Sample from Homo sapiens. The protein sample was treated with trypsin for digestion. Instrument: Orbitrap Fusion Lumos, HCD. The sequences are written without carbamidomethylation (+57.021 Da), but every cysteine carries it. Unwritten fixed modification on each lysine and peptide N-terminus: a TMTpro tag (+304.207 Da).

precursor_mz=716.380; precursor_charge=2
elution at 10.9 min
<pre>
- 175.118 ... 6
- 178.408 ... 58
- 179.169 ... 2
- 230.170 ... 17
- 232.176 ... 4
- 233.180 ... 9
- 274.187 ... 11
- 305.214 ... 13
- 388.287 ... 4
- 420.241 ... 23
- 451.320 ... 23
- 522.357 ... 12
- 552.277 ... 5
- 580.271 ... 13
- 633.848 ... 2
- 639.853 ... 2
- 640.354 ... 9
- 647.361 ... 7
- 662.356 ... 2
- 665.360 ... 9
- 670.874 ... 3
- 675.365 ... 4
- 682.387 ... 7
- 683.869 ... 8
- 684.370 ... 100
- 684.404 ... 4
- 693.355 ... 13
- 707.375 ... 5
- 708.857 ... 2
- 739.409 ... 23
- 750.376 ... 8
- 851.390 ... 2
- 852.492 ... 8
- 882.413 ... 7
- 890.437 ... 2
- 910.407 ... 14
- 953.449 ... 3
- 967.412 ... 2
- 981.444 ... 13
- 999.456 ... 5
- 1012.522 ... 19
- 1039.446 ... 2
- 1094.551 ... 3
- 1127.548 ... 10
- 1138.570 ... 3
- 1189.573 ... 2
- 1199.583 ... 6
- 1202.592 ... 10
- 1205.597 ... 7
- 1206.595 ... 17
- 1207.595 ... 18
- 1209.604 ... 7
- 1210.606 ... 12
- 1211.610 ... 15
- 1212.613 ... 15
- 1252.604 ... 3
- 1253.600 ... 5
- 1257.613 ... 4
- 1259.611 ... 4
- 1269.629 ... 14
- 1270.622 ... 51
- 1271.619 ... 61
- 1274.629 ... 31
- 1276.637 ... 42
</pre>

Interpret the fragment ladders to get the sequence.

Precursor record: m/z 716.380 | charge 2+ | neutral mass 1430.745 Da.

The y series goes from the C-terminus, and its starting value is water plus a proton (19.018):
y1 451.320: +432.302 = K(+304.21)
y2 522.357: +71.037 = A
y3 682.387: +160.030 = C(+57.02)
y4 739.409: +57.022 = G
y5 852.492: +113.083 = L/I
y6 1012.522: +160.030 = C(+57.02)
Mass difference, last y ion to MH+: 419.23 = D with the terminal +304.21

b ions in order from the N-terminus, measured from a proton (1.007):
b1 420.241: +419.234 = D with the terminal +304.21
b2 580.271: +160.030 = C(+57.02)
b3 693.355: +113.084 = L/I
b4 750.376: +57.021 = G
b5 910.407: +160.031 = C(+57.02)
b6 981.444: +71.037 = A
What remains between the final b ion and the whole peptide (MH+, less water)? 432.30 = K(+304.21)

The assignment is DCLGCAK, and calculation gives its mass as 1430.751 Da. The masses do not tell L from I, so that choice is not read from the ladders.

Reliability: confident, 99%
Ion assignments:
451.32  y1
522.36  y2
682.39  y3
739.41  y4
852.49  y5
1012.52  y6
420.24  b1
580.27  b2
693.36  b3
750.38  b4
910.41  b5
981.44  b6
552.28  a2
665.36  a3
882.41  a5
953.45  a6
707.38  precursor-H2O++
305.21  intact tag